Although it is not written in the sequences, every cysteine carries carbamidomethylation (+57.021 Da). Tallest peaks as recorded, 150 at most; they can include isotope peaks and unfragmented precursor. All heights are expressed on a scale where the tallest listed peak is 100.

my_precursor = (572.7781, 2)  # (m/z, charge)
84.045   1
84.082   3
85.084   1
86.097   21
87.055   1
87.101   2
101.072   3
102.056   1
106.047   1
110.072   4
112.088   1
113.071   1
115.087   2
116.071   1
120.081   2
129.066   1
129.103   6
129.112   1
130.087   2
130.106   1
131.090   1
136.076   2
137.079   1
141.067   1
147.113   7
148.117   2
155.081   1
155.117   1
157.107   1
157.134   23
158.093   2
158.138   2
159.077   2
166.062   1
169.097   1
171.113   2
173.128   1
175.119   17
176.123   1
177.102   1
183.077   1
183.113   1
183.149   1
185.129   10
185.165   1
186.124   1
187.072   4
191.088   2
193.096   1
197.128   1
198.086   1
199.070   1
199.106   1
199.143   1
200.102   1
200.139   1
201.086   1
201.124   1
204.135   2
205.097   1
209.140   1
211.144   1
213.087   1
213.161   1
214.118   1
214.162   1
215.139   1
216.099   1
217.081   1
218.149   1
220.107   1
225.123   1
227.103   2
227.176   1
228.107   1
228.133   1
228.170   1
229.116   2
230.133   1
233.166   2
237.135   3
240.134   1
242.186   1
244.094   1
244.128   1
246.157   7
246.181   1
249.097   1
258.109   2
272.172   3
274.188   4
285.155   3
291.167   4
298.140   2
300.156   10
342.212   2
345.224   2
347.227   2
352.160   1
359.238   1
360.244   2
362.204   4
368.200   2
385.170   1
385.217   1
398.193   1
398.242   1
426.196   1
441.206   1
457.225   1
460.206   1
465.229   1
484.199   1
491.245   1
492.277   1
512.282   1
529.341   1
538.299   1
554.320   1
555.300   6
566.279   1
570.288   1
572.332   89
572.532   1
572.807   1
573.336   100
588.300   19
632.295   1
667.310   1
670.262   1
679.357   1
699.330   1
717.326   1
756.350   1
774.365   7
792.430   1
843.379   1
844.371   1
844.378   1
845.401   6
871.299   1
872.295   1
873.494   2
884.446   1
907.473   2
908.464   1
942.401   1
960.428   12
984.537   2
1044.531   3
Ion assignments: 84.045: imm E-H2O; 84.082: imm K-NH3; 85.084: imm K-NH3 13C; 86.097: imm L/I; 87.101: imm L/I 13C; 101.072: int AG-CO; 102.056: imm E; 129.066: int AG; 129.103: y1-H2O; 130.087: y1-NH3; 130.106: y1-H2O 13C; 131.090: y1-NH3 13C; 141.067: int AS-H2O; 147.113: y1; 148.117: y1 13C; 157.134: a2; 158.138: a2 13C; 159.077: int AS; 183.077: int EA-H2O; 185.129: b2; 186.124: y2-H2O; 187.072: int DA; 198.086: int ASG-H2O; 199.106: int EP-CO; 201.086: int EA; 204.135: y2; 216.099: int ASG; 227.103: int EP; 228.107: int EP 13C; 244.094: int DAG; 258.109: int AGE; 291.167: y3; 298.140: int PEA; 300.156: b3; 362.204: y4; 385.170: int PEAS; 491.245: y5; 570.288: y6-H2O; 588.300: y6; 699.330: y7-H2O; 756.350: y8-H2O; 774.365: y8; 845.401: y9; 960.428: y10
Rank 1: ALDAGEPEASGK
Estimated confidence: 0.99
PTMs: none; Molecular formula: C47H77N13O20; Share of listed intensity explained: 35%; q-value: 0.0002; Protein: Nucleotide-binding protein SRIMR7_22155 (SRIMR7_22155, A0ABY3Z4V3); Organism: Streptomyces rimosus; Observed mass: 1143.542 Da; Residues the ladder does not order: A1-L2, G5-E6

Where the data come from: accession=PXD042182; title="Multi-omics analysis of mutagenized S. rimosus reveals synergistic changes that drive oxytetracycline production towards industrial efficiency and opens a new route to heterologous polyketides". The specimen is from Streptomyces rimosus subsp. rimosus. Recorded for this sample: material: cells. Cleavage enzyme: trypsin. The instrument used was Q Exactive HF. Processing: isotope clusters collapsed and converted to charge 1; other peaks left as measured.